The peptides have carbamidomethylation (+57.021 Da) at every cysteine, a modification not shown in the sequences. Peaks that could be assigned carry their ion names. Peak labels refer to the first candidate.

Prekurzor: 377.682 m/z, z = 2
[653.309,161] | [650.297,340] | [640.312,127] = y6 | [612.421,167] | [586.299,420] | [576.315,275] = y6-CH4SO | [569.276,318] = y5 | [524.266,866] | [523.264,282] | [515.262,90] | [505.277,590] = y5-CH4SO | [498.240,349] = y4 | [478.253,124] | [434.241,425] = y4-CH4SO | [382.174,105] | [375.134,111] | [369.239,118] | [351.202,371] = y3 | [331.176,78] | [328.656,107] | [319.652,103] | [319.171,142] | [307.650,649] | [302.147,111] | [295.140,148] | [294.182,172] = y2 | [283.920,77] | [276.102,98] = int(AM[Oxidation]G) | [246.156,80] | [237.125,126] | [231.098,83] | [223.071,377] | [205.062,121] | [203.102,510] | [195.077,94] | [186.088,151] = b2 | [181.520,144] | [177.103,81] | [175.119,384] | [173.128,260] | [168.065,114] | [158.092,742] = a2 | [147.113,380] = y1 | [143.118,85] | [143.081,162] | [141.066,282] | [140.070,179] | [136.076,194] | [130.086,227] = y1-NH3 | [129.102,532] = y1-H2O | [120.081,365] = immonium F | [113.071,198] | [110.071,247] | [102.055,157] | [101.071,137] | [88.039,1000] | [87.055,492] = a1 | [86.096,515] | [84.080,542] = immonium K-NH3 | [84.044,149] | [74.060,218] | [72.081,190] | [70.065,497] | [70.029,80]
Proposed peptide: NAAM[Oxidation]GFK
Probability correct: 0.99
Mods: oxidation on M4
Chemical formula: C32H51N9O10S
Calculated monoisotopic mass: 753.3480 Da
Intensity explained: 36%
Cleavages seen: 6 of 6
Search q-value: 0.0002
Protein: Rhoptry neck protein RON5 (RON5, S8ERS3)
Residues: 938-944
Stretches of unproven order: none

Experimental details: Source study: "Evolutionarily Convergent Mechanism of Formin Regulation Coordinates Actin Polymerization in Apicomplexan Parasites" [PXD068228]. Sample organism: Toxoplasma gondii ME49. Sample details: strain: ME49; extract: in-gel tryptic digest. Proteins were cut into peptides with trypsin. The instrument used was Orbitrap Eclipse.